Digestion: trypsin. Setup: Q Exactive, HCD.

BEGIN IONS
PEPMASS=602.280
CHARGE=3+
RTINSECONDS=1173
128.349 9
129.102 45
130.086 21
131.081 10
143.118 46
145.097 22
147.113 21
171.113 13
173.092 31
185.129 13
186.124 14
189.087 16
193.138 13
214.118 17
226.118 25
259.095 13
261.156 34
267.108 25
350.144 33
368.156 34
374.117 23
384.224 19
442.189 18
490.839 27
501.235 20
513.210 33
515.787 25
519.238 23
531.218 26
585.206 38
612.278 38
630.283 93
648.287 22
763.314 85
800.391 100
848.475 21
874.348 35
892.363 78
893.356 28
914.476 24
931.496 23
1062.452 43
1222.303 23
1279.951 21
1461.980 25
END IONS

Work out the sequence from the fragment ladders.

The precursor's neutral mass is 1803.818 Da, given m/z 602.280 and charge 3+.

y ions in order from the C-terminus, measured from water plus a proton (19.018):
y1 147.113: +128.095 = K
y2 261.156: +114.043 = N
y4 519.238: +258.082 = a mass that would fit E + E
y5 648.287: +129.049 = E
y6 763.314: +115.027 = D
y7 892.363: +129.049 = E
y9 1062.452: +170.089 = maybe A + V, or G + L/I; order not shown
Step from the last y ion to MH+: 742.37 = a gap of unknown composition

b-ion series, N-terminus onward, starting at 1.007 (a proton):
b2 267.108: +266.101 = maybe E + H; order not shown
b3 368.156: +101.048 = T
b4 531.218: +163.062 = Y
b5 630.283: +99.065 = V
b7 800.391: +170.108 = maybe A + V, or G + L/I; order not shown

Across the two ladders, b 630.283 to the complement of y 1062.452: 113.10 = L/I
Across the two ladders, b 800.391 to the complement of y 1062.452: 57.01 = G
Across the two ladders, b 800.391 to the complement of y 892.363: 113.08 = L/I

That gives <gap 266.101>TYVLGLEDE<gap 258.082>NK; these steps do not settle the rest. L is written for L/I.

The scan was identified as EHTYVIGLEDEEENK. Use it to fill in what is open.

266.101 = EH (calculated 266.102)
258.082 = EE (calculated 258.085)
Whole peptide: calculated 1803.816 Da, measured 1803.818.

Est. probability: 99%
Matched peaks:
b7	800.391
b5	630.283
y6	763.314
y7	892.363
int IG-CO	143.118
y1-H2O	129.102
y9	1062.452
b5-H2O	612.278
y7-H2O	874.348
b3	368.156
y2	261.156
b3-H2O	350.144
b4-H2O	513.210
b4	531.218
b2	267.108
int EDE	374.117
y4	519.238
y5	648.287
y1	147.113
y1-NH3	130.086
y4-H2O	501.235
int IG	171.113
y2++	131.081